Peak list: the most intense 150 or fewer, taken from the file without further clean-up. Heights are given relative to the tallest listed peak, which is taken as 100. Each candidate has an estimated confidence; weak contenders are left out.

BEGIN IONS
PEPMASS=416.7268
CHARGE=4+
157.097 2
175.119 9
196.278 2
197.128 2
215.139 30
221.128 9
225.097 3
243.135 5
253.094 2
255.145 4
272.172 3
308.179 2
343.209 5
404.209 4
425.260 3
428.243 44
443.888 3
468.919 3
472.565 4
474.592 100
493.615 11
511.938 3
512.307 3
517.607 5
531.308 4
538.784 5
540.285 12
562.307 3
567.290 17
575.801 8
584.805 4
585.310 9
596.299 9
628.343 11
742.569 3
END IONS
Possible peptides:
1) LEPRSPEARGVEAPR (prob. 99%)
Modified residues: none; Molecular formula: C70H118N24O23; Backbone bonds with an ion: 8 of 14; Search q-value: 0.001; Protein: Torsin-3A (Tor3a, Q9ER38); Taxon: Mus musculus; Neutral mass: 1662.878 Da; Order taken from the database: P3-R4, S5-E7, A8-R9, G10-E12
Interpreted peaks:
mz,ion
175.119,y1 +R
272.172,y2 +P
343.209,y3 +A
628.343,y6 +GVE
428.243,y8++ +AR
584.805,y11++ +SPE
474.592,y13+++ +PR
517.607,y14+++ +E
243.135,b2 +LE
255.145,y2-NH3
575.801,y11-H2O++
538.784,b10-NH3++
215.139,a2
157.097,internal-GV
567.290,internal-PRSPE

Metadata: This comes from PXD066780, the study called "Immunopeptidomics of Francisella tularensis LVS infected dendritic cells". No protease digestion was performed before the peptides were measured. Instrument = Q Exactive.